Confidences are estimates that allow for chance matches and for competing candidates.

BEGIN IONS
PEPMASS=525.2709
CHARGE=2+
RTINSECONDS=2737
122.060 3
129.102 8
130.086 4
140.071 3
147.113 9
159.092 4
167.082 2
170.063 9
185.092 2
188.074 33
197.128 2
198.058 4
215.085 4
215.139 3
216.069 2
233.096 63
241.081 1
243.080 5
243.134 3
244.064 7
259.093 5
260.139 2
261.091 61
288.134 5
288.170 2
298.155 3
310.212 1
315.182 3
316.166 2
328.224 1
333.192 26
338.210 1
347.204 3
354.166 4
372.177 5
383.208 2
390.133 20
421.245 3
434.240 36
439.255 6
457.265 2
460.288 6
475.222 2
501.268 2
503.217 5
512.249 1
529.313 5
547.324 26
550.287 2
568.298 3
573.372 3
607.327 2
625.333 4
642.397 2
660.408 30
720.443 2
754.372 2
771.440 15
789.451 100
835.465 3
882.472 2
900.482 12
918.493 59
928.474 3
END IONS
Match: MEQ(deam)LLTWK
P(correct): 99%
Mods: deamidation on Q3; Elemental formula: C48H76N10O14S; Calculated monoisotopic mass: 1048.5263 Da; Matched intensity: 81%; Bond coverage: 7 of 7; From protein: Disintegrin and metalloproteinase domain-containing protein 33 (ADAM33, Q9BZ11); Residues whose order the peaks leave open: none
What each peak is: 129.102 -> y1-H2O+, 130.086 -> y1-NH3+, 147.113 -> y1+, 159.092 -> W immonium, 197.128 -> int LT-H2O, 215.139 -> int LT, 233.096 -> a2+, 241.081 -> int EQ(deam)-H2O, 243.080 -> b2-H2O+, 243.134 -> int Q(deam)L, 259.093 -> int EQ(deam), 260.139 -> int TW-CO, 261.091 -> b2+, 288.134 -> int TW, 310.212 -> int LLT-H2O, 315.182 -> y2-H2O+, 316.166 -> y2-NH3+, 328.224 -> int LLT, 333.192 -> y2+, 354.166 -> int EQ(deam)L-H2O, 372.177 -> int EQ(deam)L, 390.133 -> b3+, 434.240 -> y3+, 457.265 -> int Q(deam)LLT, 475.222 -> a4+, 503.217 -> b4+, 529.313 -> y4-H2O+, 547.324 -> y4+, 642.397 -> y5-H2O+, 660.408 -> y5+, 771.440 -> y6-H2O+, 789.451 -> y6+, 900.482 -> y7-H2O+, 918.493 -> y7+

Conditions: Sample from Homo sapiens. Protease for the digest: trypsin. Fragmentation | HCD.